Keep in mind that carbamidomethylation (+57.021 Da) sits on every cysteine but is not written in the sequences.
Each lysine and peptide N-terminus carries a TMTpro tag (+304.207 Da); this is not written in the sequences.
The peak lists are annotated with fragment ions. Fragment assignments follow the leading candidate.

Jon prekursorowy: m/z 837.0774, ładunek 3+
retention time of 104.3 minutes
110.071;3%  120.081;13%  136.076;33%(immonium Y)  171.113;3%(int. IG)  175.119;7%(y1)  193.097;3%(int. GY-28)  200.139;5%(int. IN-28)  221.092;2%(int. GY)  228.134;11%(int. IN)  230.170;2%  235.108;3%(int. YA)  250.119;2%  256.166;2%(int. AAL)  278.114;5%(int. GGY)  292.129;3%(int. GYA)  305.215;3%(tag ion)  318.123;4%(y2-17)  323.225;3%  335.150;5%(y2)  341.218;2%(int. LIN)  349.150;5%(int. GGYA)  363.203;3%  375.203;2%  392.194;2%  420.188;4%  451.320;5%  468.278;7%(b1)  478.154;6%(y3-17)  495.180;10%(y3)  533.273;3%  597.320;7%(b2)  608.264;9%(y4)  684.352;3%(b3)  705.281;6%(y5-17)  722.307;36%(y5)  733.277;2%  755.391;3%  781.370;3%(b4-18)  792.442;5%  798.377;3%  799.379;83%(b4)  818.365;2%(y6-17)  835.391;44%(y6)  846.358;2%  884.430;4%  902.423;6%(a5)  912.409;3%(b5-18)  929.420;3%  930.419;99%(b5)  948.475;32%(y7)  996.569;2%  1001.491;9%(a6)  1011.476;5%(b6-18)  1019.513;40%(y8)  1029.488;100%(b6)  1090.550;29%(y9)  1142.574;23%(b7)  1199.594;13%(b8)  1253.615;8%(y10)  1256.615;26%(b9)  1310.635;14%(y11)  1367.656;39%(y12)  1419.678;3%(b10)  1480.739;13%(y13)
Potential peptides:
1. YESDMVIGGYAALINLCCR (0.99)
Mods: only the fixed ones; Elemental formula: C102[13C]7H174N26[15N]2O33S3; Calculated mass: 2508.2136 Da; Explained intensity: 92%; Bonds covered: 18 of 18; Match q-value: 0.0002; Protein's organism: Rattus norvegicus; Neutral mass: 2508.210 Da; Order taken from the database: none

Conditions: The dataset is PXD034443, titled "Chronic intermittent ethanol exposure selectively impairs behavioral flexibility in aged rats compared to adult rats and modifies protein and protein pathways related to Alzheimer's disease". Species: Rattus norvegicus. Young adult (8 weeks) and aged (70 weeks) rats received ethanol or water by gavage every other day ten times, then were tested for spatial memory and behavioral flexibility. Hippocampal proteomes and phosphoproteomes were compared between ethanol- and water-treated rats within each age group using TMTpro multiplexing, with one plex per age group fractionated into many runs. Conditions of this sample: material: hippocampus; time: young adult (8 weeks old at start); tmt mix: ethanol gavage and water gavage rats; fraction: 8. Enzyme: trypsin. Data were collected on Q Exactive HF.